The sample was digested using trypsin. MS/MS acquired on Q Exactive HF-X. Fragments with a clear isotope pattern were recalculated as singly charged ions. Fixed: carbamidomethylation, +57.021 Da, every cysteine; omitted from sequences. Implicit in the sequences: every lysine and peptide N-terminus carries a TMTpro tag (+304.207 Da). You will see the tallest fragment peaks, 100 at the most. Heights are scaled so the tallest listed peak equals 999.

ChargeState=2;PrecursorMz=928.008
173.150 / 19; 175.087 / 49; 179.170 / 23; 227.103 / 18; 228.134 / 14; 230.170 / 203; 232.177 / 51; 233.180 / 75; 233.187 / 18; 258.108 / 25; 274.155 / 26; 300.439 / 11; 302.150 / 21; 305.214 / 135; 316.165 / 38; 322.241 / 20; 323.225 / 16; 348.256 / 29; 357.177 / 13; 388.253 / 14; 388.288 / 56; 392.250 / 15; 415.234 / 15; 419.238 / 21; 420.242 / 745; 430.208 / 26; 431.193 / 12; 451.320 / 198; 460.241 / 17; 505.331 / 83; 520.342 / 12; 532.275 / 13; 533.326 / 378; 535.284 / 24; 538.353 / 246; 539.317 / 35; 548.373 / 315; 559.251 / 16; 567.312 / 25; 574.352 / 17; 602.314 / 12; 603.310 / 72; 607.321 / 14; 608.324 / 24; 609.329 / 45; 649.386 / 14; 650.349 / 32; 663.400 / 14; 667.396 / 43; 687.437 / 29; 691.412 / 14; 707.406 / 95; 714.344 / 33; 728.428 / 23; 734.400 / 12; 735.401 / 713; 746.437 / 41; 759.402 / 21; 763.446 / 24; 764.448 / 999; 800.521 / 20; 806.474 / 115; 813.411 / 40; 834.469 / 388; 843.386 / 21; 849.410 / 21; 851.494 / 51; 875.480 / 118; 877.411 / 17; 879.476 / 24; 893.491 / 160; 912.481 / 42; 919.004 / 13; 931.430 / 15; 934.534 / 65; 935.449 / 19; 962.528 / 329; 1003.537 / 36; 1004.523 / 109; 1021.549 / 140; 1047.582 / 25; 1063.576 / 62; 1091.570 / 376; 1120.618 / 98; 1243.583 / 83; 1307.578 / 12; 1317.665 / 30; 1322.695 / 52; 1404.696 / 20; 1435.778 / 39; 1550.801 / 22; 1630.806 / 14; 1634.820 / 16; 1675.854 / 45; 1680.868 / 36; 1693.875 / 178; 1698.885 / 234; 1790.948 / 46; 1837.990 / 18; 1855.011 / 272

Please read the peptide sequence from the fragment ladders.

The precursor appears at m/z 928.008 with charge 2+; its neutral mass is 1854.001 Da.

y series from the C-terminal end, starting value H2O + H+ (19.018):
y1 451.320: +432.302 = K(+304.21)
y2 538.353: +87.033 = S
y3 667.396: +129.043 = E
y4 764.448: +97.052 = P
y5 893.491: +129.043 = E
y6 1021.549: +128.058 = Q
y7 1120.618: +99.069 = V
y ion 1322.695: +202.077 = maybe A + M, or D + S, or T + T; order not shown
y ion 1435.778: +113.083 = L/I
MH+ exceeds the last y ion by 419.23, corresponding to D with the terminal +304.21

Here is the b series, read from the N-terminus and starting from a proton (1.007):
b1 420.242: +419.235 = D with the terminal +304.21
b2 533.326: +113.084 = L/I
b ion 735.401: +202.075 = maybe A + M, or D + S; order not shown
b ion 834.469: +99.068 = V
b ion 962.528: +128.059 = Q
b ion 1091.570: +129.042 = E
b ion 1317.665: +226.095 = maybe E + P; order not shown
b ion 1404.696: +87.031 = S
MH+ minus water minus the last b ion: 432.30 = K(+304.21)

Sequence with mass gaps: DL[202.075 Da]VQEPESK. I and L are not distinguished.

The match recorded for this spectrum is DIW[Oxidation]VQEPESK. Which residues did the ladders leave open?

Gap 202.075 -> W[Oxidation] (202.074)
The whole peptide comes to 1854.002 Da, against 1854.001 measured.

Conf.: 90%
Identified fragments:
227.10 internal-EP
228.13 internal-VQ
258.11 internal-QE
274.16 internal-W[Oxidation]V-CO
302.15 internal-W[Oxidation]V
305.21 tag ion
316.17 internal-IW[Oxidation]
357.18 internal-VQE
392.25 a1
415.23 internal-IW[Oxidation]V
420.24 b1
430.21 internal-W[Oxidation]VQ
451.32 y1
505.33 a2
520.34 y2-H2O
533.33 b2
538.35 y2
559.25 internal-W[Oxidation]VQE
649.39 y3-H2O
667.40 y3
707.41 a3
735.40 b3
746.44 y4-H2O
764.45 y4
806.47 a4
834.47 b4
875.48 y5-H2O
893.49 y5
919.00 precursor-H2O++
934.53 a5
962.53 b5
1003.54 y6-H2O
1004.52 y6-NH3
1021.55 y6
1063.58 a6
1091.57 b6
1120.62 y7
1317.67 b8
1322.70 y8
1404.70 b9
1435.78 y9
1855.01 precursor